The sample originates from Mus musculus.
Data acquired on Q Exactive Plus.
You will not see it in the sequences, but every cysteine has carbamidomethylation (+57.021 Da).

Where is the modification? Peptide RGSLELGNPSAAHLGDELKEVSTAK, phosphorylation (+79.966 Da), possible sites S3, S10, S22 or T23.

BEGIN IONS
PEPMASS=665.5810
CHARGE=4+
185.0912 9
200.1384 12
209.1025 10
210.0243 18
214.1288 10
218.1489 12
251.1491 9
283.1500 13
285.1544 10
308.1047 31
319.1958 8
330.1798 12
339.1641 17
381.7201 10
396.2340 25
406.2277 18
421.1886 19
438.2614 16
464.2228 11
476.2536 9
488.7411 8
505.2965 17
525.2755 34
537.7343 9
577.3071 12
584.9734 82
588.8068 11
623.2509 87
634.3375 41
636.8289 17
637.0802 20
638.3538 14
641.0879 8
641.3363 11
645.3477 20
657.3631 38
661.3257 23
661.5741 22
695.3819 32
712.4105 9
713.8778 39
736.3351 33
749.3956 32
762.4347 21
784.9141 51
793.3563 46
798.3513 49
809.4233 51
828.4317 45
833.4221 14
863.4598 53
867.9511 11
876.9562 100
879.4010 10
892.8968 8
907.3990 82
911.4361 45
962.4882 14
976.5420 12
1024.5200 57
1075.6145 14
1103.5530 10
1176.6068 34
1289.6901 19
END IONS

Position of the modification: S3. Written out: RGS(ph)LELGNPSAAHLGDELKEVSTAK. Agreement with b5 at 623.2509, y17++ at 876.9562 and b8 at 907.3990 is found for S3 but not for S10. Compatible with b5 at 623.2509, y17++ at 876.9562 and b8 at 907.3990: S3. Not compatible: S22. Placement on S3 fits b5 at 623.2509, y17++ at 876.9562 and b8 at 907.3990; placement on T23 does not.

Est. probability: 99%
Fragment matches: y2 (218.15), y3 (319.20), y4 (406.23), y5 (505.30), y6 (634.34), y7 (762.43), y7++ (381.72), y8++ (438.26), y11 (1176.61), y11++ (588.81), y12 (1289.69), y12++ (645.35), y13++ (713.88), y13+++ (476.25), y14++ (749.40), y15++ (784.91), y16++ (828.43), y17++ (876.96), y17+++ (584.97), y19++ (962.49), b2 (214.13), b5 (623.25), b6 (736.34), b7 (793.36), b8 (907.40), b17++ (892.90), y2-H2O (200.14), y17-H2O++ (867.95), b3-H3PO4 (283.15), b4-H3PO4 (396.23), b5-H3PO4 (525.28), b6-H3PO4 (638.35), b7-H3PO4 (695.38), b8-H3PO4 (809.42), b10-NH3++ (537.73), b13-H3PO4++ (636.83), a8 (879.40), p-H3PO4++++ (641.09), p-NH3++++ (661.33), PS internal (185.09), AH internal (209.10), HL internal (251.15), LGN internal (285.15), PSAAH internal (464.22), PSAAHL internal (577.31), p-H3PO4++++ M+1 (641.34), p-NH3++++ M+1 (661.57)